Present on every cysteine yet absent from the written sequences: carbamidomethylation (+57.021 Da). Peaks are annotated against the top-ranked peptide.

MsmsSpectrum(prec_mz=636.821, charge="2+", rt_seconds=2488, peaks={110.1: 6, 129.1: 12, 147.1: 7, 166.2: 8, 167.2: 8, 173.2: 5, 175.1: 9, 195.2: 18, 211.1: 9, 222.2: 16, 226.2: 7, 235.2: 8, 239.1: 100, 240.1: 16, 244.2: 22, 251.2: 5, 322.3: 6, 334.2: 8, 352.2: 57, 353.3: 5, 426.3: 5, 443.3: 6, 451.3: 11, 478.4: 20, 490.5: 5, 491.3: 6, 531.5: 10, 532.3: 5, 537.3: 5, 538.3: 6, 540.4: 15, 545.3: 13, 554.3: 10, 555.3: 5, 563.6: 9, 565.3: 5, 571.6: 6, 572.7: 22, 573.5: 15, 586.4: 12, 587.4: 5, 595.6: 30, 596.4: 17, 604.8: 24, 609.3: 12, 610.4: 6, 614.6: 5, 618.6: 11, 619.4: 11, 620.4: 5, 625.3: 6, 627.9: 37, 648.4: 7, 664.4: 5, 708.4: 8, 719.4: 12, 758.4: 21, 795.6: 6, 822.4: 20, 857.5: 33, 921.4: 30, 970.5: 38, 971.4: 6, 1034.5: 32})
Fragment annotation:
b2: 239.1
b3: 352.2
precursor-H2O++: 627.9
y9: 1034.5
y8: 921.4
y7 or b8: 822.4
y5: 609.3
y10++: 586.4
b4 or y3: 451.3
a2: 211.1
y1: 175.1
y6: 708.4
b3-H2O: 334.2
y2: 322.3
Imm-H: 110.1
y5 isotope: 610.4
y4: 538.3
b6: 664.4
b5: 565.3
a5: 537.3
b3 isotope: 353.3
First choice: THLVNVASEM[Oxidation]R
Probability correct: 99%
PTMs: oxidation on M10
Chemical formula: C52H89N17O18S
Matched intensity: 43%
Bond coverage: 8 of 10
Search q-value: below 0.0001
Stretches of unproven order: V4-N5, S8-E9

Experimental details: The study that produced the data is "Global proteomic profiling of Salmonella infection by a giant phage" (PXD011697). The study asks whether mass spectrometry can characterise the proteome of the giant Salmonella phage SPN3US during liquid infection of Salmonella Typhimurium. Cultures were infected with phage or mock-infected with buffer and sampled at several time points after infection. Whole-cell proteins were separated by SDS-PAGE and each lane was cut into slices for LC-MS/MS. Conditions of this sample: organism: Salmonella enterica serovar Typhimurium; material: cells; medium: M9CA medium with glucose. Cleavage enzyme: trypsin. Instrument of acquisition: Orbitrap Fusion Lumos. The fragment scans are low resolution (about ±0.5 m/z).